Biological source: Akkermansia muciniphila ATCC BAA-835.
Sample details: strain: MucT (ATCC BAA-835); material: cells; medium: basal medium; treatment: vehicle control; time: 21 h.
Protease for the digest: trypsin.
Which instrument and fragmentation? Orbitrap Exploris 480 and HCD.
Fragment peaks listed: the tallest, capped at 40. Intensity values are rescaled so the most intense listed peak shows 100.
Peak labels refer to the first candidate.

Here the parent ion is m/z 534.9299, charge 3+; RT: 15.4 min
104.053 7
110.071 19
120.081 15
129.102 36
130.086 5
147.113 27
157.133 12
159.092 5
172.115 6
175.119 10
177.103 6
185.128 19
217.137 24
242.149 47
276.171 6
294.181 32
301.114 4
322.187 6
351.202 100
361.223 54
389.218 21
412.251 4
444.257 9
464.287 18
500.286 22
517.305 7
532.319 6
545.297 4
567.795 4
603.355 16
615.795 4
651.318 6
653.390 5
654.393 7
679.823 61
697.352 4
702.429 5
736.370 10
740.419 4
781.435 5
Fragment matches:
175.119: y1 +R
615.795: y11^2
651.318: y12^2 +A
679.823: y13^2 +G
736.370: y14^2 +I
217.137: a2
104.053: M immonium
Top hit: MIGANANAIDRGEDR
Assignment confidence: fairly confident
Elemental formula: C63H107N23O24S
Calculated mass: 1601.7580 Da
Precursor error: +6.1 ppm
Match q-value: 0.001
From protein: Carbamoyl phosphate synthase large chain (carB, B2URJ1)
Observed mass: 1601.768 Da
Order not fixed by the main ion series: N5-D14